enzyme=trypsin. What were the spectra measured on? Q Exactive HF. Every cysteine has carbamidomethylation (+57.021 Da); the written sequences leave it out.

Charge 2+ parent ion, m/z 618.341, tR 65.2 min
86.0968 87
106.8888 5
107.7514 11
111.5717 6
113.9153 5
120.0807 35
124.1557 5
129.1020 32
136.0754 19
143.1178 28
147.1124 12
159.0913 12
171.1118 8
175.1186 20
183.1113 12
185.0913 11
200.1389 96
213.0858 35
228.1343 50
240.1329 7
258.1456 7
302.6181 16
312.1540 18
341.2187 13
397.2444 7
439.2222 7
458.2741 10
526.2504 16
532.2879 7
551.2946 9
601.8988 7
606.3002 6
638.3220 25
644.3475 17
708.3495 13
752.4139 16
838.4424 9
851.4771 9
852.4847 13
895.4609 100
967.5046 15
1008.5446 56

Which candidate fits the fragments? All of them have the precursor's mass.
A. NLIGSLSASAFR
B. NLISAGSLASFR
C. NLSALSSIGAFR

Pick A, NLIGSLSASAFR. The matched b and y ions number 8 for A, 5 for B and 3 for C.

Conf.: secure
Ions assigned:
- 86.0968: Imm-L/I
- 120.0807: Imm-F
- 143.1178: internal IG-28
- 171.1118: internal IG
- 175.1186: y1
- 200.1389: a2
- 228.1343: b2
- 240.1329: internal IGS-18
- 258.1456: internal IGS
- 341.2187: b3
- 551.2946: y5
- 638.3220: y6
- 838.4424: y8
- 895.4609: y9
- 1008.5446: y10